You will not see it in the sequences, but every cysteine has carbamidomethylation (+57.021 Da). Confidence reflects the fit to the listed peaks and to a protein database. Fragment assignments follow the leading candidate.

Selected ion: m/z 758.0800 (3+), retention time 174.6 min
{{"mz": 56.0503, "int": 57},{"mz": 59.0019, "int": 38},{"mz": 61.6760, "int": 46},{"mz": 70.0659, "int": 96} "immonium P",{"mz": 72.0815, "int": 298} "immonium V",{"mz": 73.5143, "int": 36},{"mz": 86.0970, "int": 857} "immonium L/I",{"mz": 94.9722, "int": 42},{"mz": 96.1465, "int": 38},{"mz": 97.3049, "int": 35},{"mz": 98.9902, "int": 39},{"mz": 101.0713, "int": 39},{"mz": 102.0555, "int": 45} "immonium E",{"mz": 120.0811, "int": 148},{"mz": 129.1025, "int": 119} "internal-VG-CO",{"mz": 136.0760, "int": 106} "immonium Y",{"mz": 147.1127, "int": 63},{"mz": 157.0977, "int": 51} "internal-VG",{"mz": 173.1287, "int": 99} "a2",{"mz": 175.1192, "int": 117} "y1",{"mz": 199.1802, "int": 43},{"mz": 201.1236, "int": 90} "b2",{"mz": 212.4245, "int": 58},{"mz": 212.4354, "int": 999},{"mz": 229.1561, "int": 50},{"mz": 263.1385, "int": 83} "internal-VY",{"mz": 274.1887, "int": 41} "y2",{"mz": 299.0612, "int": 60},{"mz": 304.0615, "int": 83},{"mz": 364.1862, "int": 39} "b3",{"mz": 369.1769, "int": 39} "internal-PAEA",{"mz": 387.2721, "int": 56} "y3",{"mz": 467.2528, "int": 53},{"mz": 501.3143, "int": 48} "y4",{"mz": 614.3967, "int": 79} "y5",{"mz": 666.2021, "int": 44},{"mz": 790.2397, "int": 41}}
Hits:
1) TVYVGNLPAEASVDELLNLVR (confidence 0.90)
Modifications: none
Mass error: +3.1 ppm
Matched intensity: 53%
Bond coverage: 7 of 20
Precursor neutral mass: 2271.218 Da

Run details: Organism of origin: Cryptococcus neoformans VNI. The sample: strain: clinical isolate 2807 (VNI); material: cytoplasmic protein extract of yeast cells; medium: minimal medium. The enzyme used for digestion was trypsin. Instrument used: Q Exactive HF.